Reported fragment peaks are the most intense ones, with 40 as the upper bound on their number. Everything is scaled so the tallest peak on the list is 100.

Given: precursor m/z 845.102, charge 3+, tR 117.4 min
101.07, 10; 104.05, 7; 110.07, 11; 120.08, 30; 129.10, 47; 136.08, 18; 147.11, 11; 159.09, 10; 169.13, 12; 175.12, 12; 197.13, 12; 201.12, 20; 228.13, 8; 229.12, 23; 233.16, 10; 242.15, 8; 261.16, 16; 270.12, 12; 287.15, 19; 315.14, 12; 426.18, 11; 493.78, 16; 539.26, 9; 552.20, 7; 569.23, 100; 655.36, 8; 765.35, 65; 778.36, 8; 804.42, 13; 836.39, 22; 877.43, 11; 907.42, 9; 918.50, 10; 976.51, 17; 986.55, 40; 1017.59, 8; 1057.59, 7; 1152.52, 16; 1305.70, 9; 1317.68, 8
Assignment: QWAGLVEKVQAAVGTSAAPVPSDNH via the M+1 peak (fairly high, 90%)
Molecular formula: C111H174N32O36
Matched intensity: 59%
Source protein: Apolipoprotein E (APOE, P02649)
Taxon: Homo sapiens
Measured neutral mass: 2532.284 Da (M+1 peak)
Order not fixed by the main ion series: Q1-W2, A3-V6, E7-V13, G14-S16, P19-V20, P21-D23, N24-H25
Ion assignments: 569.23 (y_5); 765.35 (y_7); 229.12 (internal-VE); 836.39 (y_8); 201.12 (internal-VE-CO); 287.15 (a_2); 1152.52 (y_12); 804.42 (b_16-H2O 2+); 169.13 (internal-PV-CO); 315.14 (b_2); 270.12 (y_2); 197.13 (internal-PV); 426.18 (b_4-NH3); 110.07 (immonium H); 101.07 (a_1); 159.09 (immonium W); 539.26 (b_5-NH3); 907.42 (y_9); 655.36 (b_6); 228.13 (internal-VQ); 242.15 (internal-AGL); 552.20 (y_5-NH3)

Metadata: The sample was sourced from Homo sapiens. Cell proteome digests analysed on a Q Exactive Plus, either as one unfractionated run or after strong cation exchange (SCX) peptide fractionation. The spectra were recorded with HCD fragmentation.